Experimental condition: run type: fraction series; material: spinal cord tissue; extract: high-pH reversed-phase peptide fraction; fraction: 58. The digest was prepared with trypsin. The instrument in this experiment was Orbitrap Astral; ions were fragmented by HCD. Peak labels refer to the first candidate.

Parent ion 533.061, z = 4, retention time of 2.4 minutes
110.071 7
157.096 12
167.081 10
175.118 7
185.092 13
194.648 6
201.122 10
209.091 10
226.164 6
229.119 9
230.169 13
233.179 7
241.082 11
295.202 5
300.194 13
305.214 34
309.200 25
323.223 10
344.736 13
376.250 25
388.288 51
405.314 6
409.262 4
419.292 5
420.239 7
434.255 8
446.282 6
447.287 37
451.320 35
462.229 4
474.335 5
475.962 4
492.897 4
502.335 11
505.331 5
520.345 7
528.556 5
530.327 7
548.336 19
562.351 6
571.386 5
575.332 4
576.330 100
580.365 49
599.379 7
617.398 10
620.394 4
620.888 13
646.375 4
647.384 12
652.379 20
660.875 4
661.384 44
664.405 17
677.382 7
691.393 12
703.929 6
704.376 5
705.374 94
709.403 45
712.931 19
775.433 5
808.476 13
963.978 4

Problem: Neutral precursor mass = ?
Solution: Multiplying (m/z − 1.00728) by 4 gives a neutral mass of 2128.215 Da.

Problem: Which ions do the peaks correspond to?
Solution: 157.096 PS-CO internal, 167.081 PS-H2O internal, 185.092 PS internal, 201.122 VE-CO internal, 226.164 y1^2, 229.119 VE internal, 305.214 intact tag, 376.250 b1, 419.292 a2, 447.287 b2, 451.320 y1, 528.556 p-H2O^4, 548.336 a3, 562.351 y2-H2O, 576.330 b3, 580.365 y2, 620.888 y5^2, 652.379 b7-H2O^2, 661.384 b7^2, 664.405 y6^2, 677.382 a4, 691.393 y3-H2O, 703.929 y7-H2O^2, 705.374 b4, 709.403 y3, 712.931 y7^2, 775.433 b9^2, 808.476 y4

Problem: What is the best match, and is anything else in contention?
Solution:
1) [+304.2071]-AAEEPSK[+304.2071]VEEK[+304.2071] (99%)

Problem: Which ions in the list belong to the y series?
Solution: y1, y2, y3, y4, y5, y6 and y7.